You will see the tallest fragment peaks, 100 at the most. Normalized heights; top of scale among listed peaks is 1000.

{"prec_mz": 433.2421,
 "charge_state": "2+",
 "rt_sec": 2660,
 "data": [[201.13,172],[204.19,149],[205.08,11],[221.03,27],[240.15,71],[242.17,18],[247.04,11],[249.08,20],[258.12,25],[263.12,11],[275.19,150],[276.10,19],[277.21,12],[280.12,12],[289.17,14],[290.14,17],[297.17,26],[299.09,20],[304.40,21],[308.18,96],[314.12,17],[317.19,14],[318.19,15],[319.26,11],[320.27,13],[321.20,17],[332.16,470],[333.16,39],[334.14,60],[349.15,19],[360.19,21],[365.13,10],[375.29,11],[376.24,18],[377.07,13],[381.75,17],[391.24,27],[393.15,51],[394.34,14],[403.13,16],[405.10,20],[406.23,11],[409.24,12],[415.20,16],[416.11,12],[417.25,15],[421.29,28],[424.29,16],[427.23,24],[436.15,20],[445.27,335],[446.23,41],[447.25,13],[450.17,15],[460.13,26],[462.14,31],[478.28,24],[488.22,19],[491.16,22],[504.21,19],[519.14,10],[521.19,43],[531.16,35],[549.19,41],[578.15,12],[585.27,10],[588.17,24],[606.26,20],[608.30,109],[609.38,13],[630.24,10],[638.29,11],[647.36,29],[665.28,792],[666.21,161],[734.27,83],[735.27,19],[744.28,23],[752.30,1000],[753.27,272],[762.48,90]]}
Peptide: LSGYLGAGK
Match probability: 99%
Next best: none close
Monoisotopic mass: 864.4705 Da | Share of listed intensity explained: 72% | Protein: Zinc chaperone YciC (yciC, P94400) | Protein positions: 9-17 | Protein's organism: Bacillus subtilis | Termini: one end was not made by the enzyme | Order not fixed by the main ion series: G8-K9
Annotated peaks: b2 at 201.13; y2 at 204.19; b3-H2O at 240.15; y3 at 275.19; y4 at 332.16; b4 at 421.29; y5-H2O at 427.23; y5 at 445.27; y5 M+1 at 446.23; y6 at 608.30; y6 M+1 at 609.38; y7-H2O at 647.36; y7 at 665.28; y7 M+1 at 666.21; y8 at 752.30; y8 M+1 at 753.27

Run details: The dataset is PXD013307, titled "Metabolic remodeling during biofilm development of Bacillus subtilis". The biological source of the sample is Bacillus subtilis subsp. subtilis NCIB 3610 = ATCC 6051 = DSM 10. Protein cleavage by trypsin. MS/MS fragmentation: HCD. Fragment tolerance: 0.5 m/z.